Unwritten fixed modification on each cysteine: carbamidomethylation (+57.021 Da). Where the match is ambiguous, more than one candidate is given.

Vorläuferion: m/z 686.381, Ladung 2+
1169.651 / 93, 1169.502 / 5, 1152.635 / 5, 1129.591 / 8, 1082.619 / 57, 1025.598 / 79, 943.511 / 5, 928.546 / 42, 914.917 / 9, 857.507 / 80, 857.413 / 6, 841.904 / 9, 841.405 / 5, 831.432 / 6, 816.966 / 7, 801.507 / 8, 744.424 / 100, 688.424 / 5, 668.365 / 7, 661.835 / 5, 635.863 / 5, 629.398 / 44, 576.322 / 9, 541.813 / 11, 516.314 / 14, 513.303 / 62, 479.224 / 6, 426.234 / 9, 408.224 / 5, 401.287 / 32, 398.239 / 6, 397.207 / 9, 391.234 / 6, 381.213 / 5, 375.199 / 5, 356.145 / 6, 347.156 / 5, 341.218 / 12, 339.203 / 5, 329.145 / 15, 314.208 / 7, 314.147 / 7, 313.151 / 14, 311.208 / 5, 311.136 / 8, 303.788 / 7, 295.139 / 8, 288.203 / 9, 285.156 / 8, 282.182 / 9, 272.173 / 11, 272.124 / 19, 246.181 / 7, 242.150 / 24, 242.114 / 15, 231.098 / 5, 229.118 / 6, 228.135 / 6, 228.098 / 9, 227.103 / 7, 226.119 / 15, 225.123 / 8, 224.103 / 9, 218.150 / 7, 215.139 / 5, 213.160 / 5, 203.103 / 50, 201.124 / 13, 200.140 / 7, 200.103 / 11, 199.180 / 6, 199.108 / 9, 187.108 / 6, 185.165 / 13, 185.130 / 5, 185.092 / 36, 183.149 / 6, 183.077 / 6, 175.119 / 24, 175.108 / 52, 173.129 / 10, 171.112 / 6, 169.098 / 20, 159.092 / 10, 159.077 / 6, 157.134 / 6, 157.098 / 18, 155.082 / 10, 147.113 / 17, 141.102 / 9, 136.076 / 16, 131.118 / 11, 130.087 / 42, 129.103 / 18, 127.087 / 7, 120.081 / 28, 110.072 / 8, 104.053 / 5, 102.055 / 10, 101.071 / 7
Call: TTSGPALDLDILR, 99%
Mods: none
Formula: C59H102N16O21
Monoisotopic mass: 1370.7405 Da
Share of listed intensity explained: 64%
Cleavages seen: 11 of 12
Source protein: Large proline-rich protein BAG6 (LOC116291962, A0A6P8HQV2)
Assignments:
175.119,y1+
288.203,y2+
401.287,y3+
516.314,y4+
629.398,y5+
744.424,y6+
857.507,y7+
928.546,y8+
1025.598,y9+
513.303,y9++
1082.619,y10+
541.813,y10++
1169.651,y11+
203.103,b2+
347.156,b4+
1152.635,y11-NH3+
576.322,y11-H2O++
185.092,b2-H2O+
272.124,b3-H2O+
329.145,b4-H2O+
175.108,a2+
127.087,int(GP-CO)
141.102,int(PA-CO)
155.082,int(GP)
157.134,int(AL-CO)
169.098,int(PA)
185.130,int(AL)
201.124,int(LD-CO)
224.103,int(SGP-H2O)
226.119,int(GPA)
229.118,int(LD)
242.114,int(SGP)
282.182,int(PAL)
313.151,int(SGPA)
339.203,int(GPAL)
397.207,int(PALD)

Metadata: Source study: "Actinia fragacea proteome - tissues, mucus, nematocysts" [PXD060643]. The sample originates from Actinia fragacea. Conditions of this sample: extract: SDT buffer protein extract, trypsin digest. Digestion: trypsin. Tandem mass spectra were obtained on Q Exactive HF by means of HCD fragmentation.